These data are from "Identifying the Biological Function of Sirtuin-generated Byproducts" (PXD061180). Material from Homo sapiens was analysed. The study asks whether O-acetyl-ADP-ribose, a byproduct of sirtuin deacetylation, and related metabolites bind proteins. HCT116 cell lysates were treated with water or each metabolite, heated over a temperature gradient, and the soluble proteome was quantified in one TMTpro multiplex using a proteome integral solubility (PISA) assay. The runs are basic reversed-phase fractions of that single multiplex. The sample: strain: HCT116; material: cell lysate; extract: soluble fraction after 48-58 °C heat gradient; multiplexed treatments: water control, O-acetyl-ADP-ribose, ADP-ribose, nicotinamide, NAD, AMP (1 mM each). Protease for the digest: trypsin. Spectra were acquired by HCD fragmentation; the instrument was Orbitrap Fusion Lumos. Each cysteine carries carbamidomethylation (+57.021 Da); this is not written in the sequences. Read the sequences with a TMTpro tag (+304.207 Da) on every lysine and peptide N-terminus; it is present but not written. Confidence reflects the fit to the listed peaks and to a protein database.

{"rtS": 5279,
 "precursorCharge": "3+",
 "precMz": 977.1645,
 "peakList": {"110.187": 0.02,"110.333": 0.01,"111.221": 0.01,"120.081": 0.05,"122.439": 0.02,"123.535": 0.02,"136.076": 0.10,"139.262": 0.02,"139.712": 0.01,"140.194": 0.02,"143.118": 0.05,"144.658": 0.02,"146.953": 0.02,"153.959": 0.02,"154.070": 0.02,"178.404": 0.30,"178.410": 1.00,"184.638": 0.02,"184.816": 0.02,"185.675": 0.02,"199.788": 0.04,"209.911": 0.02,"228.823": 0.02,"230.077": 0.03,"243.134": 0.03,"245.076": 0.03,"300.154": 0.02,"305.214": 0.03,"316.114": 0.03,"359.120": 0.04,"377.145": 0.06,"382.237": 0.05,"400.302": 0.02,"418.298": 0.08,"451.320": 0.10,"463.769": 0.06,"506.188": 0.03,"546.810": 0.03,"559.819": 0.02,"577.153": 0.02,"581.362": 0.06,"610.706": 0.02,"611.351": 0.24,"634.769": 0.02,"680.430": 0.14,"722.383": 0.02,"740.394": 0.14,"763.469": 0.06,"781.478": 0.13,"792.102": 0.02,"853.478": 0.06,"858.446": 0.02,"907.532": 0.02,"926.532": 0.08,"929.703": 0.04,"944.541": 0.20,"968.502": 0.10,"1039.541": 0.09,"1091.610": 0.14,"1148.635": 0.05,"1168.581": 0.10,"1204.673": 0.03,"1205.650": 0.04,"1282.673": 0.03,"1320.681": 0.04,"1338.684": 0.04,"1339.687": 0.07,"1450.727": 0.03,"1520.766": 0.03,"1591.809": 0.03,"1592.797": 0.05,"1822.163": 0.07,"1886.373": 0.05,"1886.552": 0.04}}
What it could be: {"LYVTYFGGDEAAGLEADLECK": "firm"}
Chemical formula: C119[13C]14H203N25[15N]4O42S; Calculated monoisotopic mass: 2928.4712 Da; Mass error: +0.2 ppm; Intensity explained: 51%; Bond coverage: 18 of 20; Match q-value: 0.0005; Protein: Alanine--tRNA ligase, cytoplasmic (AARS1, P49588); Protein positions: 133-153; Species: Homo sapiens
Peak annotations:
y2+ 611.351
b5+ 944.541
b6+ 1091.610
b3+ 680.430
y3+ 740.394
b4+ 781.478
y7+ 1168.581
y5+ 968.502
y1+ 451.320
Imm-Y 136.076
y6+ 1039.541
b1+ 418.298
b5-H2O+ 926.532
y9+ isotope 1339.687
int(FGGD) 377.145
b2+ 581.362
b4-H2O+ 763.469
y4+ 853.478
b7+ 1148.635
Imm-F 120.081
b9+ 1320.681
y9+ 1338.684
b8+ 1205.650
int(GGDE) 359.120
int(GGD) 230.077
int(DEA) 316.114
int(LE) 243.134
b11+ 1520.766
intact tag 305.214
int(DE) 245.076
b12+ 1591.809
y3-H2O+ 722.383
int(GLE) 300.154